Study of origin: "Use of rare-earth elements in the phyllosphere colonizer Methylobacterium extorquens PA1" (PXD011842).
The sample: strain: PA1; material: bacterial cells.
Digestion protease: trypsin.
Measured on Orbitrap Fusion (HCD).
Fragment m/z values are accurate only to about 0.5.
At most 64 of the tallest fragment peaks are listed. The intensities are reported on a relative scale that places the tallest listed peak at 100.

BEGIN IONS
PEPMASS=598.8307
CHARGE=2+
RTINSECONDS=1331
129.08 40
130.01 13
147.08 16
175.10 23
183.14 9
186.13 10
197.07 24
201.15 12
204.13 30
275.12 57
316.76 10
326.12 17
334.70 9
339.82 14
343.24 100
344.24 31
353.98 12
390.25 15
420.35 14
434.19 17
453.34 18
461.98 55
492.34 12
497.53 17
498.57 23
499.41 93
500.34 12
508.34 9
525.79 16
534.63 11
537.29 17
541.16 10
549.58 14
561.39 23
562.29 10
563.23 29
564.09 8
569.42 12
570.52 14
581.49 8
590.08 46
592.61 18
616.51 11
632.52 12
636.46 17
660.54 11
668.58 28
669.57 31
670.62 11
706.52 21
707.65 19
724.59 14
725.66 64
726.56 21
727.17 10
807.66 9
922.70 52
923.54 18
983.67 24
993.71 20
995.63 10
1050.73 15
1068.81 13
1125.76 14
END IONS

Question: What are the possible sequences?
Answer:
1. GRPLHVFDAGK (0.99)

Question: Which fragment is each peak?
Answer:
275.12,y3
461.98,b8++
922.70,b8
590.08,prec-H2O++
129.08,y1-H2O
204.13,y2
197.07,b2-NH3
983.67,y9
561.39,b5
993.71,b9
923.54,b8 isotope
537.29,y5
636.46,y6
147.08,y1
390.25,y4
1050.73,b10
570.52,y10++
492.34,y9++
660.54,b6
186.13,a2 or y2-H2O
562.29,b5 isotope
807.66,b7

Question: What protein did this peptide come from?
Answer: Phenylalanine--tRNA ligase beta subunit (BK022_09890, A0A1S1P676), residues 265 to 275.

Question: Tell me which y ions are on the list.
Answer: y1, y2, y3, y4, y5, y6, y9 and y10.

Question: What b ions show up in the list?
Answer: b5, b6, b7, b8, b9 and b10.

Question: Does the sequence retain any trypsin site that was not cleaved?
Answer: The peptide contains none.